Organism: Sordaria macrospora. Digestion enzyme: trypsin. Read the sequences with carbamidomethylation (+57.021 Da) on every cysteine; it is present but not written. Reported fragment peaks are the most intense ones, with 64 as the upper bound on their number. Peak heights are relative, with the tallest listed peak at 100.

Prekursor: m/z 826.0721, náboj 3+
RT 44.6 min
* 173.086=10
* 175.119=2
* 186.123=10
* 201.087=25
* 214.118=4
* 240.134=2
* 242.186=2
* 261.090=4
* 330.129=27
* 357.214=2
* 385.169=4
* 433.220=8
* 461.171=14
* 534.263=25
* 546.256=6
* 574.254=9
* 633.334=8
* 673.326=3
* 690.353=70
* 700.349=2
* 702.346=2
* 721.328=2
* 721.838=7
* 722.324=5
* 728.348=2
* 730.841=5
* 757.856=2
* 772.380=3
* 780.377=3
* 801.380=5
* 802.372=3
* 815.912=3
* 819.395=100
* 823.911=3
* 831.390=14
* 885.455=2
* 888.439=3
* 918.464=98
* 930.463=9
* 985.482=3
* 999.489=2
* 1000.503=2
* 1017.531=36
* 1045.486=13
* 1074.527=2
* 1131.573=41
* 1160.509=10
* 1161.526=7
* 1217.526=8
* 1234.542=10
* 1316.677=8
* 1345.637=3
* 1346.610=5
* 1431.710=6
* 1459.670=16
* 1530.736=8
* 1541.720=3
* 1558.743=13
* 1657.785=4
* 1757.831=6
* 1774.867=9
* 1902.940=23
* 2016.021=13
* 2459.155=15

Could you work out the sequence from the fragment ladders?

For precursor m/z 826.0721 and charge 3+: neutral mass 2475.194 Da.

y ions read from the C-terminal end; the starting point is water plus a proton (19.018):
y1 175.119: +156.101 = R
y? 433.220: +258.101 = perhaps E + E
y? 534.263: +101.043 = T
y? 633.334: +99.071 = V
y? 690.353: +57.019 = G
y? 819.395: +129.042 = E
y? 918.464: +99.069 = V
y? 1017.531: +99.067 = V
y? 1131.573: +114.042 = N
y? 1316.677: +185.104 = a gap that may be G + K (this step gives no order)
y? 1431.710: +115.033 = D
y? 1774.867: +343.157 = a gap, not read here
Taking the last y ion from MH+ leaves 701.33 = a gap, not read here

Here is the b series, read from the N-terminus and starting from a proton (1.007):
b2 201.087: +200.080 = a gap that may be A + E (this step gives no order)
b3 330.129: +129.042 = E
b4 461.171: +131.042 = M
b5 574.254: +113.083 = L/I
b6 702.346: +128.092 = K
b7 831.390: +129.044 = E
b8 930.463: +99.073 = V
b9 1045.486: +115.023 = D
b10 1160.509: +115.023 = D
b11 1217.526: +57.017 = G
b12 1345.637: +128.111 = K
b13 1459.670: +114.033 = N
b14 1558.743: +99.073 = V

Together the steps give [gap 200.080]EMLKEVDDGKNVVEGVT[gap 258.101]R, with each open stretch written as its mass. Any L could be I.

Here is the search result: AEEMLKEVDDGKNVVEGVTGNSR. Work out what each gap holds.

- AE: calculated 200.080, observed 200.080
- GNS: calculated 258.096, observed 258.101
Its calculated mass is 2475.191 Da, and the precursor gives 2475.194.

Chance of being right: 0.99
Identified fragments:
175.119 y1
186.123 internal GK
201.087 b2
214.118 internal NV
242.186 internal LK
261.090 internal EM
330.129 b3
357.214 internal KEV
433.220 y4
461.171 b4
534.263 y5
546.256 a5
574.254 b5
633.334 y6
673.326 b12++
690.353 y7
702.346 b6
721.328 b13-H2O++
801.380 y8-H2O
802.372 y8-NH3
819.395 y8
831.390 b7
918.464 y9
930.463 b8
1000.503 y10-NH3
1017.531 y10
1045.486 b9
1131.573 y11
1160.509 b10
1217.526 b11
1316.677 y13
1345.637 b12
1431.710 y14
1459.670 b13
1530.736 a14
1541.720 b14-NH3
1558.743 b14
1757.831 y17-NH3
1774.867 y17
1902.940 y18
2016.021 y19